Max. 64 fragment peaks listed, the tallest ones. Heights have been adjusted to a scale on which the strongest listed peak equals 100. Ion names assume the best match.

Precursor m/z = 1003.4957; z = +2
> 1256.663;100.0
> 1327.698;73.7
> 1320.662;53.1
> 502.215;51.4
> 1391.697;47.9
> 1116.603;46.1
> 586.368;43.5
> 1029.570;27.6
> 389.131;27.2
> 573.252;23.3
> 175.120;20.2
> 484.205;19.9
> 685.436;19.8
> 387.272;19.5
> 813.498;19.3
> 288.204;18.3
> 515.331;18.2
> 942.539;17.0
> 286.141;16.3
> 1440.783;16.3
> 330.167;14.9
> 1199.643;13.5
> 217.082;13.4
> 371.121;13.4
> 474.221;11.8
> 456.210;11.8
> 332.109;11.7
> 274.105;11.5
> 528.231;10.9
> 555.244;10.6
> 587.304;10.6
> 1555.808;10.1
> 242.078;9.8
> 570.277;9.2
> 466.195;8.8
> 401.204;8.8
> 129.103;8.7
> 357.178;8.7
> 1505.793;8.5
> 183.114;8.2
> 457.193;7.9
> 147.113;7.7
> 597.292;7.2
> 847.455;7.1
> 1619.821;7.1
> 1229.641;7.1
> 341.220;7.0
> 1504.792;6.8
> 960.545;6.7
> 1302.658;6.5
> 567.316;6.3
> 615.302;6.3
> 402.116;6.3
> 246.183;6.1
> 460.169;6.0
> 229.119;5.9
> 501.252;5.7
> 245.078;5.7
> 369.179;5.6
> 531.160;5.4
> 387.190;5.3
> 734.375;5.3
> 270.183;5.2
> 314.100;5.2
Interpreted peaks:
175.12 y1
217.08 DT internal
229.12 DL internal
274.11 GDT internal
286.14 b3
288.20 y2
314.10 DTD-H2O internal
330.17 TDL internal
332.11 DTD internal
341.22 QVL internal
357.18 EQV internal
369.18 b4-H2O
387.19 b4
387.27 y3
389.13 GDTD internal
401.20 TDLA internal
474.22 a5
484.21 b5-H2O
502.22 b5
515.33 y4
586.37 y5
587.30 a6
597.29 b6-H2O
615.30 b6
685.44 y6
813.50 y7
942.54 y8
1029.57 y9
1116.60 y10
1199.64 y11-CH4SO
1256.66 y12-CH4SO
1302.66 y12-H2O
1320.66 y12
1327.70 y13-CH4SO
1391.70 y13
1440.78 y14-CH4SO
1504.79 y14
1505.79 y14 isotope
1555.81 y15-CH4SO
1619.82 y15
Peptide candidates: {"IGDTDLAGM[+15.9949]SSEQVAQVLR": "very high"}
PTMs: oxidation on M9 | Theoretical neutral mass: 2004.9786 Da | Share of listed intensity explained: 81% | Source protein: Multiple PDZ domain protein (MPDZ, O75970) | Protein's organism: Homo sapiens | Observed mass: 2004.977 Da | Order not fixed by the main ion series: I1-D3, G8-M9

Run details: The sample was obtained from Homo sapiens. The enzyme used for digestion was trypsin. Precursor fragmentation: HCD.